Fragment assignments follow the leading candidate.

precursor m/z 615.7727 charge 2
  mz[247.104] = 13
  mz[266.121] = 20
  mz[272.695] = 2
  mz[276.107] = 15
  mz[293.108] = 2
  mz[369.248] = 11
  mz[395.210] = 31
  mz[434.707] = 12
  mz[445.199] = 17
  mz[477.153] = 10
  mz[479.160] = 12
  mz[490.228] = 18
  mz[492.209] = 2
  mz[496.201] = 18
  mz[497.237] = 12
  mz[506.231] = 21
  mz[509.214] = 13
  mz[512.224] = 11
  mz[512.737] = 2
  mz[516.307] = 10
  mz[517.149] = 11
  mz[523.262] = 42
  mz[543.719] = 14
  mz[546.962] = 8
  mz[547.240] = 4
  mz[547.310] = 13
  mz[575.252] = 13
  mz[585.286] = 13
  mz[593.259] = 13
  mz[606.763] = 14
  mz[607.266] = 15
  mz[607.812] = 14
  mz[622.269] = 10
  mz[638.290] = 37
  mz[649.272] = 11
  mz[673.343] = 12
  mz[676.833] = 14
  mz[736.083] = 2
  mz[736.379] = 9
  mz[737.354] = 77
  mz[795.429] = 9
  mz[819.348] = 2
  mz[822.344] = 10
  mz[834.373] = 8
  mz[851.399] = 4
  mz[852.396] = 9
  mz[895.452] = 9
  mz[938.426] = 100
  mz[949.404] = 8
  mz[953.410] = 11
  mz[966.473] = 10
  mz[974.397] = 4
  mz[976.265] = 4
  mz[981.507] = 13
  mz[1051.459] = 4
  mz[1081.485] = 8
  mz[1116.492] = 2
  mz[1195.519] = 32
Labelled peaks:
- y3, 395.21
- y4, 523.26
- y5, 638.29
- y6, 737.35
- y7, 851.40
- y8, 938.43
- b2, 293.11
- b5, 593.26
- y4-NH3, 506.23
- y7-NH3, 834.37
- b4-NH3, 477.15
- b5-H2O, 575.25
- precursor-H2O 2+, 606.76
- precursor-NH3 2+, 607.27
Best hit: EYSNVDQYGR
Confidence in the match: 0.99
Chemical formula: C52H75N15O20 | Mass error: -0.4 ppm | Bond coverage: 6 of 9 | Source protein: Protein ECM3 (ECM3, Q99252) | Protein positions: 336-345 | Taxon: Saccharomyces cerevisiae | Order not fixed by the main ion series: E1-Y2, Y8-R10

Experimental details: The sample under study is from Saccharomyces cerevisiae. Label-free proteomics of vacuoles isolated from wild-type and vps35Δ (retromer-deficient) Saccharomyces cerevisiae BY4741 cells harvested at stationary phase. The aim is to identify retromer cargoes that accumulate on vacuoles when retromer fails and that promote vacuolar membrane curvature linked to lipid droplet degradation. The sample: strain: BY4741; material: isolated vacuoles; genotype: wild type; time: stationary phase. Proteolysis: trypsin.